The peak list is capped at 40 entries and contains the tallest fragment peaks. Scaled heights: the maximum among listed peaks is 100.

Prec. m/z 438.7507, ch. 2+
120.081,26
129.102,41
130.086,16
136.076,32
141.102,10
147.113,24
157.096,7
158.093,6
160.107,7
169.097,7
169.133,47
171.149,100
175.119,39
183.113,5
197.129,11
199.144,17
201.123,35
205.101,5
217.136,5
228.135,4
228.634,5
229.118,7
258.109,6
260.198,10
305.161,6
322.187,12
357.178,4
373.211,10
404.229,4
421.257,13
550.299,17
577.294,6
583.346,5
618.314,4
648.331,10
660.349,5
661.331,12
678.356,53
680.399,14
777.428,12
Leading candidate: VVQEVFR (very high)
Modified residues: none; Precursor error: +0.4 ppm; Cleavages seen: 6 of 6; Observed mass: 875.487 Da; Residues the ladder does not order: none
Fragment assignments: 120.081 [immonium F]; 158.093 [y1-NH3]; 171.149 [a2]; 175.119 [y1]; 199.144 [b2]; 201.123 [int. EV-CO]; 228.135 [int. VQ]; 229.118 [int. EV]; 258.109 [int. QE]; 305.161 [y2-NH3]; 322.187 [y2]; 357.178 [int. VQE]; 404.229 [y3-NH3]; 421.257 [y3]; 550.299 [y4]; 660.349 [y5-H2O]; 661.331 [y5-NH3]; 678.356 [y5]; 777.428 [y6]

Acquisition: The enzyme used for digestion was trypsin. Fragment spectra were generated by HCD and measured on Q Exactive HF.